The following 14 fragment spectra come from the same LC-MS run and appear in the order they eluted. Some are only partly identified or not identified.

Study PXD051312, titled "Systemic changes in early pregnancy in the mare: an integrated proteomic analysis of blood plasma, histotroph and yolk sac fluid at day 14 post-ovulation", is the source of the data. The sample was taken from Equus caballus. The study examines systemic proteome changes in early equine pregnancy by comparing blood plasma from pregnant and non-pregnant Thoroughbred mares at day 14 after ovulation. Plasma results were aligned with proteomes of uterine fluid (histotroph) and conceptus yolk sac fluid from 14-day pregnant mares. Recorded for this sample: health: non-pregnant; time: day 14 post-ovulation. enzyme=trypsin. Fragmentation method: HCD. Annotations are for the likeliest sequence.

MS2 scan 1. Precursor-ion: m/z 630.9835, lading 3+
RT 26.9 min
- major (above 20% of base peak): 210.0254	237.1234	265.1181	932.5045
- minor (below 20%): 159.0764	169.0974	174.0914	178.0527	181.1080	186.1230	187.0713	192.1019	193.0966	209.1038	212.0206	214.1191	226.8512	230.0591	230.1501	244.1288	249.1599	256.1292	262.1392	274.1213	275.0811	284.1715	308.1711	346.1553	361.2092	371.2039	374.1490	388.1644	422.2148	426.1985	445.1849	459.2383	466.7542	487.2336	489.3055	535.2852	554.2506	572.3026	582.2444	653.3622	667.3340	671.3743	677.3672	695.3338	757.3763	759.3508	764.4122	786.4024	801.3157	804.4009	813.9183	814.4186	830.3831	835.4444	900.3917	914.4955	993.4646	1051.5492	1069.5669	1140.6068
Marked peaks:
y2 +DK	262.1392
y3 +V	361.2092
y3^2	181.1080
y4 +K	489.3055
y7 +SST	764.4122
y8 +A	835.4444
y9 +P	932.5045
y9^2	466.7542
y10 +H	1069.5669
y10^2	535.2852
y11 +A	1140.6068
y13^2 +NV	677.3672
y14^2 +C(cam)	757.3763
y15^2 +I	813.9183
b2 +TY	265.1181
y2-H2O	244.1288
y9-H2O	914.4955
y10-H2O	1051.5492
a2	237.1234
AS internal	159.0764
PA internal	169.0974
NV-CO internal	186.1230
AH internal	209.1038
NV internal	214.1191
TK internal	230.1501
PAS internal	256.1292
IC(cam) internal	274.1213
C(cam)N internal	275.0811
VAH internal	308.1711
C(cam)NV internal	374.1490
IC(cam)N internal	388.1644
NVAH internal	422.2148
C(cam)NVA internal	445.1849
IC(cam)NV internal	487.2336
PASSTK internal	572.3026
y15^2+i	814.4186
Leading candidate: TYIC(cam)NVAHPASSTKVDK
Confidence: 99%
Intensity explained: 70%
Bonds covered: 11 of 16
Precursor neutral mass: 1889.929 Da

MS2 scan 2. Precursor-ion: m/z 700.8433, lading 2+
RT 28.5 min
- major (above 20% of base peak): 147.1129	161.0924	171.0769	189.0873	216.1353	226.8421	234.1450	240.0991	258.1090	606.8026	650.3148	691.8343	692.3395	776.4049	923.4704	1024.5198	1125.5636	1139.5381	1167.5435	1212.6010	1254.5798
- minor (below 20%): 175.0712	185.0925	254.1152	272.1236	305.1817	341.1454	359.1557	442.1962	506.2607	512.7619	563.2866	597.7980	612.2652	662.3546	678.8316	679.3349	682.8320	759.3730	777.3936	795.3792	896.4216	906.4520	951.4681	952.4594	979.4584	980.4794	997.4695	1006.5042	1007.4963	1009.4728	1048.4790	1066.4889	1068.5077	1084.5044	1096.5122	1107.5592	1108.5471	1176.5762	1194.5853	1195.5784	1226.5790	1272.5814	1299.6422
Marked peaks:
y1 +K	147.1129
y2 +S	234.1450
y3 +A	305.1817
y6 +GGS	506.2607
y7 +R	662.3546
y8 +N	776.4049
y9 +F	923.4704
y10 +T	1024.5198
y10^2	512.7619
y11 +T	1125.5636
y11^2	563.2866
y12 +S	1212.6010
y12^2	606.8026
y13 +S	1299.6422
y13^2	650.3148
b2 +TS	189.0873
b9	952.4594
b10 +G	1009.4728
b11 +S	1096.5122
b12 +A	1167.5435
b13 +S	1254.5798
y2-H2O	216.1353
y8-NH3	759.3730
y9-NH3	906.4520
y10-H2O	1006.5042
y10-NH3	1007.4963
y11-H2O	1107.5592
y11-NH3	1108.5471
y12-H2O	1194.5853
y12-NH3	1195.5784
y12-H2O^2	597.7980
b2-H2O	171.0769
b3-H2O	258.1090
b4-H2O	359.1557
a2	161.0924
a11	1068.5077
a12	1139.5381
a13	1226.5790
prec-H2O^2	691.8343
prec-NH3^2	692.3395
SS internal	175.0712
Leading candidate: TSSTTFNRGGSASK
Confidence: 99%
Intensity explained: 80%
Bonds covered: 13 of 13
Precursor neutral mass: 1399.672 Da

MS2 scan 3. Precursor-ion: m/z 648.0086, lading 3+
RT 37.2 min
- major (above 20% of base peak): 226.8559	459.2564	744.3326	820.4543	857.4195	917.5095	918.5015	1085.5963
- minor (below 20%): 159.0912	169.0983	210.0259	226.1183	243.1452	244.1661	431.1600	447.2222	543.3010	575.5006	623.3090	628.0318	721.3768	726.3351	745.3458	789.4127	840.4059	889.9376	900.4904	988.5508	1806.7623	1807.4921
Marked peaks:
y7	820.4543
y8 +P	917.5095
y8^2	459.2564
y9 +A	988.5508
y10 +P	1085.5963
y10^2	543.3010
b4	431.1600
b7 +NKA	744.3326
b8 +L	857.4195
b17-NH3^2	889.9376
PA internal	169.0983
NK internal	243.1452
Leading candidate: C(pyrocam)SVTNKALPAPVERTTSK
Confidence: 35%
Alternatives: anything else 65%
Precursor neutral mass: 1941.004 Da

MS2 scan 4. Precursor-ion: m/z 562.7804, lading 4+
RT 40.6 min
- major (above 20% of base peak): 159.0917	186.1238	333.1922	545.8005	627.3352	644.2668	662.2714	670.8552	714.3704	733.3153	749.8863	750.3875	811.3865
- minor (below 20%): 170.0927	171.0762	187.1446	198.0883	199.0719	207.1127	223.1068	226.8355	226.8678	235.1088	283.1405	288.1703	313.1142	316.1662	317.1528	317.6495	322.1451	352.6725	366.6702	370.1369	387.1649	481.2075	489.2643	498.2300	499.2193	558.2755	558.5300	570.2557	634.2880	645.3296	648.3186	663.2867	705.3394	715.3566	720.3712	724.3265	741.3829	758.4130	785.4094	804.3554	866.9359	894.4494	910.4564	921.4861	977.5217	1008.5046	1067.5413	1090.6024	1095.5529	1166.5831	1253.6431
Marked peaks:
y2 +WK	333.1922
y6	720.3712
y8 +TR	977.5217
y8^2	489.2643
y9 +L	1090.6024
y9^2	545.8005
y10 +Y	1253.6431
y10^2	627.3352
y11^2 +S	670.8552
y12^2 +S	714.3704
y13^2 +A	749.8863
y14^2 +A	785.4094
y15^2 +Y	866.9359
b10^2	498.2300
b17^2	894.4494
y2-NH3	316.1662
y13-NH3^2	741.3829
y18-NH3^2	1008.5046
b2-H2O	198.0883
b2-NH3	199.0719
b3-H2O	313.1142
b4-H2O	370.1369
b5-NH3	499.2193
b6-NH3	662.2714
b7-NH3	733.3153
b7-H2O^2	366.6702
b8-NH3	804.3554
prec-H2O^4	558.2755
prec-NH3^4	558.5300
GK internal	186.1238
YA-CO internal	207.1127
YA internal	235.1088
immonium W	159.0917
y13^2+i	750.3875
Leading candidate: QSN(deam)GKYAASSYLTRTSAQWK
Confidence: 45%
Alternatives: anything else 55%
Precursor neutral mass: 2247.092 Da

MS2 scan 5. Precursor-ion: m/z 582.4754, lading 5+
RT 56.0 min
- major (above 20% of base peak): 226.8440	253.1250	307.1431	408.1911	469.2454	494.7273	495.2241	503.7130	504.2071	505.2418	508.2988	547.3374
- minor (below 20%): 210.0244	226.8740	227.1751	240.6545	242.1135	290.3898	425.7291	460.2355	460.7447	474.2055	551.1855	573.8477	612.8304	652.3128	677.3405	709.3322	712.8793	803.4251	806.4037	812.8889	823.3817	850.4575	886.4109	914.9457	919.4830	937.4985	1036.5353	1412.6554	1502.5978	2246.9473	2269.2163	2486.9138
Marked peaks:
y2 +C(cam)K	307.1431
y3 +T	408.1911
y4 +P	505.2418
y4^2	253.1250
y5 +F	652.3128
y6 +G	709.3322
b4	508.2988
b8	850.4575
b8^2	425.7291
b9^2 +S	469.2454
b14^2	812.8889
b15^2 +F	886.4109
b9-H2O	919.4830
b9-H2O^2	460.2355
SPG internal	242.1135
Leading candidate: RHTIVGADSVQC(cam)YHFGWSPGFPTC(cam)K picked at isotope +1
Confidence: 99%
Intensity explained: 40%
Bonds covered: 10 of 24
Precursor neutral mass: 2907.341 Da (M+1 peak)

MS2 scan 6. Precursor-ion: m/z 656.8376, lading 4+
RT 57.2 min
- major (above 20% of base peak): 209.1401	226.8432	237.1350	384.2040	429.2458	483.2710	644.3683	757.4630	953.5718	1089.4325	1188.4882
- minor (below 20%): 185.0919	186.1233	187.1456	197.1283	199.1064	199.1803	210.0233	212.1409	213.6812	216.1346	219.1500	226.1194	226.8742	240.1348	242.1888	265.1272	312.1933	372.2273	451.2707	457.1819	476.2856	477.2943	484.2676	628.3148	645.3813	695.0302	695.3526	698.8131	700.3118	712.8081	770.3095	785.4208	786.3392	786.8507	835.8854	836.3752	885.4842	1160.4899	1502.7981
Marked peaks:
y3 +PQK	372.2273
y4 +G	429.2458
y6 +SK	644.3683
y7 +I	757.4630
y9 +PV	953.5718
y9^2	477.2943
b3 +FVH	384.2040
b4 +V	483.2710
b6 +PD	695.3526
b12^2	700.3118
b14^2 +DG	786.3392
b15^2 +V	835.8854
a2	219.1500
FDGH internal	457.1819
Leading candidate: FVHVPDTFDGHFDGVPVISKGPQK picked at isotope +1
Confidence: 90%
Intensity explained: 38%
Bonds covered: 10 of 23
Precursor neutral mass: 2623.321 Da (M+1 peak)

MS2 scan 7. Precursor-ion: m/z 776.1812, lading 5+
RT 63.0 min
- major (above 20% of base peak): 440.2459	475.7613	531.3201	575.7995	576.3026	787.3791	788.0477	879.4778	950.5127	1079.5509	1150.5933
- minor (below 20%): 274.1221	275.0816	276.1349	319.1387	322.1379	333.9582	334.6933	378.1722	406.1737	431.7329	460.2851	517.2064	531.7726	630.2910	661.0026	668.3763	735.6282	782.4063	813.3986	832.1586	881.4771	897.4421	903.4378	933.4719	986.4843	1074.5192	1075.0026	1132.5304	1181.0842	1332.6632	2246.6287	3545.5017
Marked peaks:
y4	460.2851
y5 +A	531.3201
y6 +H	668.3763
y6^2	334.6933
y8 +PN	879.4778
y8^2	440.2459
y9 +A	950.5127
y9^2	475.7613
y10 +E	1079.5509
y11 +A	1150.5933
y11^2	575.7995
b4	406.1737
y8-NH3^2	431.7329
y9-NH3	933.4719
y10-NH3^2	531.7726
b5-NH3	517.2064
b6-NH3	630.2910
LC(cam) internal	274.1221
C(cam)N internal	275.0816
FQ internal	276.1349
GNF internal	319.1387
y11^2+i	576.3026
Leading candidate: SGNFQLLC(cam)PDGTRKAVTEFESC(cam)NLAEAPNHAVVSR picked at isotope +2
Confidence: 80%
Alternatives: SGNFQLLC(cam)PDGTRKAVTEFESC(cam)N(deam)LAEAPNHAVVSR picked at isotope +1 5%
A deamidated peptide is hard to tell from a heavier isotope of the unmodified one.
Precursor neutral mass: 3875.870 Da (M+2 peak)

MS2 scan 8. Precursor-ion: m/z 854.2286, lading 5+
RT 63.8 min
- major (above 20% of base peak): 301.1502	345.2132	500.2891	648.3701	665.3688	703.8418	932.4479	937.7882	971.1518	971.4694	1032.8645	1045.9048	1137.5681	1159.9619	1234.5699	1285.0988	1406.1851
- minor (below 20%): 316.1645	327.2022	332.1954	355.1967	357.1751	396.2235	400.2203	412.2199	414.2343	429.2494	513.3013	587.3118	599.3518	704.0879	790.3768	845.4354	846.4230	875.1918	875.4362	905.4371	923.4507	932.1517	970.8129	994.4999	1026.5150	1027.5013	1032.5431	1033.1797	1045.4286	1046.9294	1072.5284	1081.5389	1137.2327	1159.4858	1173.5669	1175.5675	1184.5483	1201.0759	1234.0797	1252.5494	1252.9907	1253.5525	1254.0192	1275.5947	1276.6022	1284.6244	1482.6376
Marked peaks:
y3 +TPK	345.2132
y12^2	665.3688
y25^3	905.4371
y26^2 +P	1406.1851
y26^3	937.7882
y27^3 +V	970.8129
y28^3 +A	994.4999
y32^3	1137.2327
b4	400.2203
b5 +L	513.3013
b10	1026.5150
b11 +F	1173.5669
y3-H2O	327.2022
SVN internal	301.1502
PAF internal	316.1645
AFL internal	332.1954
NLE internal	357.1751
PGEK internal	412.2199
SVNL internal	414.2343
PAFL internal	429.2494
PAFLA internal	500.2891
PAFLAV internal	599.3518
y27^3+i	971.1518
y32^3+i	1137.5681
Leading candidate: VSVNLEESPAFLAVPGEKEQGSHC(cam)ISGN(deam)GRQTVSWAVTPK
Confidence: 80%
Alternatives: anything else 20%
Precursor neutral mass: 4266.107 Da

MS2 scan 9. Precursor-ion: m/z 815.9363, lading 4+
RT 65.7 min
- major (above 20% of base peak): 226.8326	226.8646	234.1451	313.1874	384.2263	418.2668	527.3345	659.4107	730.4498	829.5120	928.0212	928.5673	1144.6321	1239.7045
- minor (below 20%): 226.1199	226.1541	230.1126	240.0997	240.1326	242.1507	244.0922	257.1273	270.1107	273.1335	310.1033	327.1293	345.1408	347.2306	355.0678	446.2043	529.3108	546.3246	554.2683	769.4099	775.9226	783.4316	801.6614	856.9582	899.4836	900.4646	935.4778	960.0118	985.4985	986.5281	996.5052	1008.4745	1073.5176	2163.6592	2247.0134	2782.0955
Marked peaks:
y2 +SK	234.1451
y3 +L	347.2306
y4 +A	418.2668
y5 +Q	546.3246
y6 +L	659.4107
y7 +A	730.4498
y8 +V	829.5120
y9 +V	928.5673
b4	527.3345
b10	1239.7045
b14^2	783.4316
b15^2 +F	856.9582
b16^2 +S	900.4646
b17-NH3^2	935.4778
b18-H2O^2	985.4985
TQ internal	230.1126
LQ internal	242.1507
QD internal	244.0922
PN(deam)G internal	270.1107
ALQ internal	313.1874
NPN(deam) internal	327.1293
TQD internal	345.1408
ALQA internal	384.2263
KWIT internal	529.3108
Leading candidate: IVKWITKQQNPN(deam)GGFSSTQDTVVALQALSK picked at isotope +1
Confidence: 85%
Alternatives: anything else 15%
Intensity explained: 55%
Bonds covered: 13 of 29
Precursor neutral mass: 3259.716 Da (M+1 peak)

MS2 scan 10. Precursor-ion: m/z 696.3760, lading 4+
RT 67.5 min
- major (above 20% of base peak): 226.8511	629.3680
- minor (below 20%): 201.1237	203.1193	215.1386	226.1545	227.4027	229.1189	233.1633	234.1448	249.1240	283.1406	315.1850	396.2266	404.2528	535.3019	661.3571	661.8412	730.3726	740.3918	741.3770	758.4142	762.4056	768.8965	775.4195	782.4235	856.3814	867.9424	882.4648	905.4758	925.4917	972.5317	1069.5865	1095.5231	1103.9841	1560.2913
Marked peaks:
y2 +SK	234.1448
y4 +GI	404.2528
y6 +PQ	629.3680
y6^2	315.1850
y7 +E	758.4142
y8 +F	905.4758
b11^2	661.3571
b13^2 +ID	775.4195
b15^2 +VD	882.4648
y7-H2O	740.3918
y7-NH3	741.3770
PQG internal	283.1406
PQGI internal	396.2266
Leading candidate: VKPKQLVDHFEIDVDIFEPQGISK picked at isotope +1
Confidence: 90%
Intensity explained: 33%
Bonds covered: 8 of 23
Precursor neutral mass: 2781.475 Da (M+1 peak)

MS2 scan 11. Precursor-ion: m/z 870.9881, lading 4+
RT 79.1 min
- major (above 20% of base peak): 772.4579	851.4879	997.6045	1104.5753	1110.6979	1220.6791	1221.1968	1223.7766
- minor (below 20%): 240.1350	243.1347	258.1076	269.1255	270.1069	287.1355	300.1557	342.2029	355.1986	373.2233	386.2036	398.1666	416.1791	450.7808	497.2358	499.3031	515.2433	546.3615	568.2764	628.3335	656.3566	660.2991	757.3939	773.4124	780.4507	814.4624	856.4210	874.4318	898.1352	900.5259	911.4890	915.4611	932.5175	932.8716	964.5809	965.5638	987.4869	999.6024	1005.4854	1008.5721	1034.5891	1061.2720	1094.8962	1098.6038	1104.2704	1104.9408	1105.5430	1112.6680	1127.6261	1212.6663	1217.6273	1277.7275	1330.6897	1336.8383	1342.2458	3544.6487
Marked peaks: none made
Leading candidate: no confident match
Precursor neutral mass: 3479.923 Da

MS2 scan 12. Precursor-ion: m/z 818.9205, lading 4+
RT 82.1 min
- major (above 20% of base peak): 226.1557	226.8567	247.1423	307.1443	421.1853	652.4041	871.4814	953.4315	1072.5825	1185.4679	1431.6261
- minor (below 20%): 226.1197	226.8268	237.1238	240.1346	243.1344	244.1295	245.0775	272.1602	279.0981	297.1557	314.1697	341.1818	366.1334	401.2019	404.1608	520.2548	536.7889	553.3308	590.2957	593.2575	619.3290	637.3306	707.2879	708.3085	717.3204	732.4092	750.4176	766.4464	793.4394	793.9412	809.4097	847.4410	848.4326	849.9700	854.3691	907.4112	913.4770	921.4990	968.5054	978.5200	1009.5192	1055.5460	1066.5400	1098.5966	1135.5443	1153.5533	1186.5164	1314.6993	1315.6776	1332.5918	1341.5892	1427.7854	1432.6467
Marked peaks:
y2 +C(cam)K	307.1443
y3 +N	421.1853
y4 +V	520.2548
y5 +V	619.3290
y6 +I	732.4092
y7 +D	847.4410
y9 +PK	1072.5825
y9^2	536.7889
y11 +EI	1314.6993
y12 +L	1427.7854
y14^2 +SA	793.4394
y16^2 +GV	871.4814
y18^2 +DV	978.5200
b2 +VF	247.1423
b8	953.4315
b10 +LS	1153.5533
b12 +YD	1431.6261
y3-NH3	404.1608
y9-NH3	1055.5460
b5-H2O	593.2575
b10-H2O	1135.5443
GVS-H2O internal	226.1197
GVS internal	244.1295
SAL internal	272.1602
ALE internal	314.1697
PKD internal	341.1818
SALE internal	401.2019
PKDIV internal	553.3308
PKDIVV internal	652.4041
y14^2+i	793.9412
Leading candidate: VFGFC(cam)RADLSYDVGVSALEIPKDIVVNC(cam)K picked at isotope +1
Confidence: 99%
Intensity explained: 51%
Bonds covered: 16 of 28
Precursor neutral mass: 3271.653 Da (M+1 peak)

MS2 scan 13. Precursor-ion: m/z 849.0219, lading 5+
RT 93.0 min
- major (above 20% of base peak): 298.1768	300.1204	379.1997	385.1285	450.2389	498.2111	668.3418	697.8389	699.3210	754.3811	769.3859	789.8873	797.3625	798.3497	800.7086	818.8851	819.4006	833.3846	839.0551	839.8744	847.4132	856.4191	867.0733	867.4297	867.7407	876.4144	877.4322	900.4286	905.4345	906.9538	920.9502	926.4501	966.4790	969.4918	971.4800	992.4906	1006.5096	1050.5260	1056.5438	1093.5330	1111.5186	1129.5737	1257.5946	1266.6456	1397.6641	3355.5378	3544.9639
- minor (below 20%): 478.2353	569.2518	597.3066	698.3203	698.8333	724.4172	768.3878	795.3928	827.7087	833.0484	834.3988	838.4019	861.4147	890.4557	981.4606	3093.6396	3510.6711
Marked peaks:
y3 +MTK	379.1997
y4 +A	450.2389
y5 +F	597.3066
y6 +A	668.3418
y7 +T	769.3859
y8 +S	856.4191
y9 +I	969.4918
y10 +S	1056.5438
b8	819.4006
b9 +F	966.4790
b11 +YQ	1257.5946
b12^2 +H	697.8389
b13^2 +L	754.3811
b14^2 +A	789.8873
b15^2 +D	847.4132
b16^2 +F	920.9502
b21^3	800.7086
b23^3 +NI	876.4144
y8-H2O	838.4019
b10-H2O	1111.5186
LSP internal	298.1768
Leading candidate: ANSRFATAFYQHLADFKNDSDNIFLSPLSISTAFAMTK picked at isotope +1
Confidence: 75%
Alternatives: ANSRFATAFYQHLADFKN(deam)DSDNIFLSPLSISTAFAMTK 10%; ANSRFATAFYQHLADFKNDSDN(deam)IFLSPLSISTAFAMTK 10%
A deamidated peptide is hard to tell from a heavier isotope of the unmodified one.
Precursor neutral mass: 4240.073 Da (M+1 peak)

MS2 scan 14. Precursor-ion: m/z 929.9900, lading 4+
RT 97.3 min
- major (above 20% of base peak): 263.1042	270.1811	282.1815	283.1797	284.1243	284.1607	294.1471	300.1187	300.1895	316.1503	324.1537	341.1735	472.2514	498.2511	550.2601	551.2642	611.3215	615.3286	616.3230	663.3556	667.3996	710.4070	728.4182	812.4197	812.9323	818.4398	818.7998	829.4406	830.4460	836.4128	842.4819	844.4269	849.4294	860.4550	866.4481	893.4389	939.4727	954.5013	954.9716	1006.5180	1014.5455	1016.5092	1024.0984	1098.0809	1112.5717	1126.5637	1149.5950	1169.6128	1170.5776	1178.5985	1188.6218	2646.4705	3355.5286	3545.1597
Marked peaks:
y2 +M(ox)K	294.1471
y4 +QQ	550.2601
y5 +I	663.3556
y7 +TE	893.4389
y8 +L	1006.5180
y10 +TA	1178.5985
y14^2	844.4269
b3 +VSL	300.1895
b6 +LSD	615.3286
b7 +L	728.4182
b19^2	1014.5455
y7-CH4SO	829.4406
y14-CH4SO^2	812.4197
y20-H2O^2	1149.5950
b3-H2O	282.1815
b7-H2O	710.4070
PAD internal	284.1243
LSD internal	316.1503
PPE internal	324.1537
WTAL internal	472.2514
y4+i	551.2642
y7-CH4SO+i	830.4460
Leading candidate: VSLLSDLLPADFKSQLQTAPPEWTALTEIQQM(ox)K picked at isotope +2
Confidence: 90%
Intensity explained: 47%
Bonds covered: 10 of 32
Precursor neutral mass: 3715.931 Da (M+2 peak)